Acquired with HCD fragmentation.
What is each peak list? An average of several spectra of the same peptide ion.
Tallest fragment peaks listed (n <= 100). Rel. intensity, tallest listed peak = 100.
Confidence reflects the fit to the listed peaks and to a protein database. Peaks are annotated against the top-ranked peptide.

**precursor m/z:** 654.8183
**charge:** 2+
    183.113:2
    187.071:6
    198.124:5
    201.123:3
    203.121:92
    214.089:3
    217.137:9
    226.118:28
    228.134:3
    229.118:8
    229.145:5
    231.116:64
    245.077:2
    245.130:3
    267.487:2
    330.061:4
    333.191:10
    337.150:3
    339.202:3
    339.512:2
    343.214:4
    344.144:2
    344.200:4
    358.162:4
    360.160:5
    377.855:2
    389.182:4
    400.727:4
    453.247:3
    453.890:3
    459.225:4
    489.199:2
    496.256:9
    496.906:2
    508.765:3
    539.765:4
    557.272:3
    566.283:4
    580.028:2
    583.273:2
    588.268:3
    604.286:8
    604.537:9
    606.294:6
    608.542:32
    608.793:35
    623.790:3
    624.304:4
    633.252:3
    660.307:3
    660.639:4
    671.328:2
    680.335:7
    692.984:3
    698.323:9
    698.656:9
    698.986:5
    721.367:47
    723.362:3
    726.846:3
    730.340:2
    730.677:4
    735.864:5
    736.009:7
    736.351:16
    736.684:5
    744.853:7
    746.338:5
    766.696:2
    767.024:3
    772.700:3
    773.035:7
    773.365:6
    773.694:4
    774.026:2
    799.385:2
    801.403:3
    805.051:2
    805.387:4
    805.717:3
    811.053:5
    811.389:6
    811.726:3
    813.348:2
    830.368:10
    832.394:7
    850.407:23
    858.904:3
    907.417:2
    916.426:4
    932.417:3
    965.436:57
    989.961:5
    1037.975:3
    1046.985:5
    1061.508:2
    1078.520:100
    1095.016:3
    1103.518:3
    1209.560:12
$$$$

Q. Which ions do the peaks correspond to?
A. 333.191 y2 +WK, 496.256 y3 +Y, 721.367 y5 +PQ, 850.407 y6 +E, 965.436 y7 +D, 1078.520 y8 +L, 539.765 y8^2, 1209.560 y9 +M, 231.116 b2 +VM, 344.200 b3 +L, 459.225 b4 +D, 588.268 b5 +E, 606.294 y4-H2O, 832.394 y6-H2O, 203.121 a2, 198.124 internal PQ-CO, 201.123 internal LD-CO, 217.137 internal ML-CO, 226.118 internal PQ, 229.118 internal LD, 245.077 internal DE, 245.130 internal ML, 358.162 internal LDE, 360.160 internal MLD, 389.182 internal PQY, 489.199 internal MLDE

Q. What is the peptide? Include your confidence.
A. VMLDEPQYWK
Confidence: 99%